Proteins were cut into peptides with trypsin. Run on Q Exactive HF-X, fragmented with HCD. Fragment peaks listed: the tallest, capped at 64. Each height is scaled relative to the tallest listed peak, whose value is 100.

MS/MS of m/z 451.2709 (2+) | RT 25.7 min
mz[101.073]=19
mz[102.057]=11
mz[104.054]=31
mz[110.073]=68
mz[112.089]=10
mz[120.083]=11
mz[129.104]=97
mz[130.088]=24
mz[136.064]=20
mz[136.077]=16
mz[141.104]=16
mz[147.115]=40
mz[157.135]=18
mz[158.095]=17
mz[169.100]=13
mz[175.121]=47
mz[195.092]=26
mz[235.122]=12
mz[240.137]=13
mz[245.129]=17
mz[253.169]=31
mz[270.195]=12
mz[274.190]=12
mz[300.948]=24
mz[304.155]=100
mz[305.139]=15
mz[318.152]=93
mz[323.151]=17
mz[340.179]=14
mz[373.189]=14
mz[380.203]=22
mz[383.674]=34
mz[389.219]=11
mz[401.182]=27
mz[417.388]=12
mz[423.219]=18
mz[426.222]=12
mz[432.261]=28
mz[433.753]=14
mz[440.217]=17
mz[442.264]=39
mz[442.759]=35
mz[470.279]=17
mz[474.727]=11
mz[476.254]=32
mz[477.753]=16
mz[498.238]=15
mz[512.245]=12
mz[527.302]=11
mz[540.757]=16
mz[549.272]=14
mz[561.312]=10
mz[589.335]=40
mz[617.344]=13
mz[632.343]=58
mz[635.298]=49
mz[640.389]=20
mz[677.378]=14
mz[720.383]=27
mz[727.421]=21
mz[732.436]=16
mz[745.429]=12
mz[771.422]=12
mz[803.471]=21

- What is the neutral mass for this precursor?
  Evaluating 2 × (m/z − 1.00728) gives 900.527 Da.

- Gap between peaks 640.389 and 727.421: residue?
  The gap equals 87.032 and corresponds to serine (S), which has a residue mass of 87.032.

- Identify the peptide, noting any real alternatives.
  LRAEGISR (99%)

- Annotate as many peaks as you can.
  102.057 Imm-E | 112.089 Imm-R-NH3 | 158.095 y1-NH3 | 175.121 y1 | 245.129 y2-NH3 | 253.169 b2-NH3 | 270.195 b2 | 432.261 y4 | 442.264 precursor-H2O++ | 442.759 precursor-NH3++ | 470.279 b4 | 527.302 b5 | 561.312 y5 | 632.343 y6 | 640.389 b6 | 727.421 b7 | 771.422 y7-NH3
Likely interfering peptide: DREPHMLSGGQK (3+, m/z 452.23): 147.115 y1 | 389.219 y4 | 401.182 b3 | 476.254 y5 | 498.238 b4 | 589.335 y6 | 635.298 b5 | 720.383 y7